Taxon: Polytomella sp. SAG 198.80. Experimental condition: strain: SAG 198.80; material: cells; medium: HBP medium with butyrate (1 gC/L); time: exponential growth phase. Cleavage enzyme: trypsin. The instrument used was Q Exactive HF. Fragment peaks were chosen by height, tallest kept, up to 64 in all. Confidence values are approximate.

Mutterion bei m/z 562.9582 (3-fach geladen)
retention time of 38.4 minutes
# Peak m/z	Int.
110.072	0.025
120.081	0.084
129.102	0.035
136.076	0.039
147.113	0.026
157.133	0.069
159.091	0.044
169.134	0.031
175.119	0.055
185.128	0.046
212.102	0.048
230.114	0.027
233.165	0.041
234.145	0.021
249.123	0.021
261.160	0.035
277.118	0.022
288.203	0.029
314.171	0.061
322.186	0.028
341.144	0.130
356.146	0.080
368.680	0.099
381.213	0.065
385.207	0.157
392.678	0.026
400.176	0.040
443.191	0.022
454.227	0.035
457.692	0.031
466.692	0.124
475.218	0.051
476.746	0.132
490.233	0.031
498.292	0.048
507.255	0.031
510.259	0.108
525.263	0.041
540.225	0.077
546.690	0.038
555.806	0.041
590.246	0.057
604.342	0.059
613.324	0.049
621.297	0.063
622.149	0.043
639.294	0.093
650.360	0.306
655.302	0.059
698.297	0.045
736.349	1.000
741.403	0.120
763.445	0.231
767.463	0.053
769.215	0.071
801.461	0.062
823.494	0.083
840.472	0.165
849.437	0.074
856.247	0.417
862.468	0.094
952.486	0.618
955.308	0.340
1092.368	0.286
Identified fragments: y1 +K (147.11), y2 +S (234.15), y3 +F (381.21), y4 +E (510.26), y5 +E (639.29), y6 +P (736.35), y6^2 (368.68), y7 +L (849.44), b2 +AI (185.13), b3 +E (314.17), b4 +A (385.21), b5 +L (498.29), y1-H2O (129.10), a2 (157.13), PDQ internal (341.14), PEE internal (356.15), LPDQ internal (454.23), PEEFS internal (590.25), imm F (120.08)
Peptide call: AIEALPDQLPEEFSK
Certainty: 0.99
Formula: C76H119N17O26; Theoretical neutral mass: 1685.8512 Da; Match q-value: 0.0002; From protein: Ketoreductase domain-containing protein (PPAR00522_LOCUS1396, A0A7S0UK52); Precursor neutral mass: 1685.853 Da; Stretches of unproven order: A1-I2, P6-Q8